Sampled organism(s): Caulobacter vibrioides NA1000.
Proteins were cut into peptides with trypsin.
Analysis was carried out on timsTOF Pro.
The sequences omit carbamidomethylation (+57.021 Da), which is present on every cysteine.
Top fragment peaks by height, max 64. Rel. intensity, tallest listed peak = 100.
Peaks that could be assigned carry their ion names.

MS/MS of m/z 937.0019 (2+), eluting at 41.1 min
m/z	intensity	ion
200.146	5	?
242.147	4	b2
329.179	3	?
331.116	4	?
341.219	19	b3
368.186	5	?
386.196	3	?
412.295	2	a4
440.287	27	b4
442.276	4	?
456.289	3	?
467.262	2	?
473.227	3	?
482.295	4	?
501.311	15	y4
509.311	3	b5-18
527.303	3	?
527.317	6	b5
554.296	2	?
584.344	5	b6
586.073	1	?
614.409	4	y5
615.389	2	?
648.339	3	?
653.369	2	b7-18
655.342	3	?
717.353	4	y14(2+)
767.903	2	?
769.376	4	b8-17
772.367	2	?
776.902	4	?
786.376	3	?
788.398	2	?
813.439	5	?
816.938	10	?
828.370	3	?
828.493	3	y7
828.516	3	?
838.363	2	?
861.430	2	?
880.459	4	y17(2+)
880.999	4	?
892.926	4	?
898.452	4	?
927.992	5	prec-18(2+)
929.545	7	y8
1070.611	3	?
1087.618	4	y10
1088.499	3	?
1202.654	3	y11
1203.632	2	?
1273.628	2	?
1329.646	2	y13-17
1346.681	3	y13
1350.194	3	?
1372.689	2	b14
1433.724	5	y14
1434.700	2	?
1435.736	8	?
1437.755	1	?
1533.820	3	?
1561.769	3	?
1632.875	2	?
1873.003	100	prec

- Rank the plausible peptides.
  IQVVSGSDGTTDVLNIVR
Estimated confidence: 99%

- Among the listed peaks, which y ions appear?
  y4, y5, y7, y8, y10, y11, y13, y14 and y17.

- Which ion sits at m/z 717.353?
  The peak at m/z 717.353 belongs to y14(2+), i.e. the last 14 residues (SGSDGTTDVLNIVR), charge 2+.

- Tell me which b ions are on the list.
  b2, b3, b4, b5, b6 and b14.